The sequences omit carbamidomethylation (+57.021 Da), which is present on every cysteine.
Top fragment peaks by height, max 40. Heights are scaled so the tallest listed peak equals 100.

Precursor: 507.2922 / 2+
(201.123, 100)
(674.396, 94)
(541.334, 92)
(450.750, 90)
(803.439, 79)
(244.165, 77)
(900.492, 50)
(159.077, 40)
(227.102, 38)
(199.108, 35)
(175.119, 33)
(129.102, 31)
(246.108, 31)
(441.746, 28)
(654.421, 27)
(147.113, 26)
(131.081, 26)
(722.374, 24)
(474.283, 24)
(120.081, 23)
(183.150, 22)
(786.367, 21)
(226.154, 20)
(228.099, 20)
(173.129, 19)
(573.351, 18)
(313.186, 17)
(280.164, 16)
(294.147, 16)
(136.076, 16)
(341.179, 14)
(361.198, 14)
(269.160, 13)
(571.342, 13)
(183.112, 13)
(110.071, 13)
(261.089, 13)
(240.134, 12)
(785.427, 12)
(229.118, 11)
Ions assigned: 674.40: y5, 450.75: y7 2+, 803.44: y6, 900.49: y7, 175.12: y1, 441.75: y7-H2O 2+, 474.28: y3, 183.15: a2, 573.35: y4, 361.20: y2, 785.43: y6-H2O
Top hit: IPQ[+0.9840]TVLWR, probability 99%
Modified residues: deamidation on Q3; Calculated monoisotopic mass: 1012.5706 Da; Mass error: -0.7 ppm; Matched intensity: 36%; Backbone bonds with an ion: 7 of 7; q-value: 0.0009; Observed mass: 1012.570 Da; Stretches of unproven order: none

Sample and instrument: The sample was sourced from Mus musculus. enzyme=trypsin.